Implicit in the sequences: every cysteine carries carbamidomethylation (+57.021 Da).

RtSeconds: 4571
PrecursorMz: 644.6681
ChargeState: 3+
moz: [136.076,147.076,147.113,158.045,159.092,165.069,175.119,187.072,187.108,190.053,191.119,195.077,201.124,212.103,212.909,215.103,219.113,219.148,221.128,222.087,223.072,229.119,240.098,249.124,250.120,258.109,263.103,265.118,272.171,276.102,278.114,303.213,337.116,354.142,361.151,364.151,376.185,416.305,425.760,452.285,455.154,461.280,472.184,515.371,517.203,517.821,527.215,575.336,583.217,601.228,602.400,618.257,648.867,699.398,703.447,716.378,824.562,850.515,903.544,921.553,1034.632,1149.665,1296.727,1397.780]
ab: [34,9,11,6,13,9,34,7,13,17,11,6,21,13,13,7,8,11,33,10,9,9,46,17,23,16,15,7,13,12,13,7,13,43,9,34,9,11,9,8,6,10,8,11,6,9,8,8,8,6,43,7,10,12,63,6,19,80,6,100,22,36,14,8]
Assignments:
175.119 → y1+
303.213 → y2+
515.371 → y4+
602.400 → y5+
703.447 → y6+
850.515 → y7+
425.760 → y7++
921.553 → y8+
461.280 → y8++
1034.632 → y9+
517.821 → y9++
1149.665 → y10+
575.336 → y10++
1296.727 → y11+
648.867 → y11++
1397.780 → y12+
699.398 → y12++
258.109 → b2+
903.544 → y8-H2O+
240.098 → b2-H2O+
354.142 → b3-H2O+
517.203 → b4-H2O+
618.257 → b5-H2O+
187.108 → int. SV
191.119 → int. AF-CO
201.124 → int. DI-CO
219.113 → int. AF
221.128 → int. TF-CO
229.119 → int. DI
249.124 → int. TF
250.120 → int. NY-CO
263.103 → int. FD
265.118 → int. YT
278.114 → int. NY
364.151 → int. TFD
376.185 → int. FDI
527.215 → int. YTFD
136.076 → imm. Y
Suggested sequence: EQNYTFDIAFTSVLKR
How sure: very high, 99%
Runners-up: none in contention
Mods: none; Chemical formula: C88H134N22O27; Theoretical neutral mass: 1930.9789 Da; Precursor mass error: +1.9 ppm; Bonds covered: 12 of 15; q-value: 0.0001; From protein: Phosphoglycerate mutase (DPMN_164016, A0A9D4ESX3); Location: 48-63; Protein's organism: Dreissena polymorpha; Neutral mass: 1930.982 Da; Order taken from the database: E1-Q2, N3-Y4, V13-L14

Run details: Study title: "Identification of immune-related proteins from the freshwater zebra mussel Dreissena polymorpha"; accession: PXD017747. Taxonomy: Dreissena polymorpha. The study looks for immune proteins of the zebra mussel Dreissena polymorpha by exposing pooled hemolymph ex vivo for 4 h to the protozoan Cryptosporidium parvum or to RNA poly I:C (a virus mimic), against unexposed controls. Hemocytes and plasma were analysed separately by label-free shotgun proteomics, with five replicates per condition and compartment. The proteins were cleaved with trypsin. Instrument | Q Exactive HF.